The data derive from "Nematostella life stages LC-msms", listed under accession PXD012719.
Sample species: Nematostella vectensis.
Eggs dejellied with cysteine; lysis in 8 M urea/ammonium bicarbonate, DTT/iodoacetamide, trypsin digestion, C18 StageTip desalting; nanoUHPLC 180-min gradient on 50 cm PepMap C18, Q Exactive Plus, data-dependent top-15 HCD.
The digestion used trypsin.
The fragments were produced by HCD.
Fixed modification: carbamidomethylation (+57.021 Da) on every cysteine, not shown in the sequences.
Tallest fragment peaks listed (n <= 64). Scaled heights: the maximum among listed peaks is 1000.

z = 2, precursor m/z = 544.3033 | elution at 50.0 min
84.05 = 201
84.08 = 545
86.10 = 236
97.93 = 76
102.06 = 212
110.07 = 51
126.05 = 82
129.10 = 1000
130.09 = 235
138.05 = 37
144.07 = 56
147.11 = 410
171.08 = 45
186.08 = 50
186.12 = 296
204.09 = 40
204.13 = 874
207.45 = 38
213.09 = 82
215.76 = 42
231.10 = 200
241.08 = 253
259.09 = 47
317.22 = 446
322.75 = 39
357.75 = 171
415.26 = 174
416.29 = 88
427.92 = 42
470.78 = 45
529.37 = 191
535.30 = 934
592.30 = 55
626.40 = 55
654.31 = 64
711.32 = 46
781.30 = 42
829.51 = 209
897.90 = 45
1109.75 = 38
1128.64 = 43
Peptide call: EEDGKLVLGK 99%
Formula: C47H82N12O17; Calculated monoisotopic mass: 1086.5921 Da; Error: -0.0 ppm; Explained intensity: 87%; Bonds covered: 7 of 9; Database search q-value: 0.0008; From protein: Profilin (NEMVEDRAFT_v1g246711, A7SQ65); Species: Nematostella vectensis; Observed mass: 1086.592 Da
Peak annotations: 84.05 -> immonium E-H2O, 84.08 -> immonium K-NH3, 86.10 -> immonium L/I, 102.06 -> a1, 129.10 -> y1-H2O, 130.09 -> y1-NH3, 147.11 -> y1, 186.12 -> y2-H2O, 204.13 -> y2, 231.10 -> a2, 241.08 -> b2-H2O, 259.09 -> b2, 317.22 -> y3, 357.75 -> y7++, 415.26 -> y8++, 416.29 -> y4, 470.78 -> y9-H2O++, 529.37 -> y5, 535.30 -> precursor-H2O++, 654.31 -> b6-H2O, 829.51 -> y8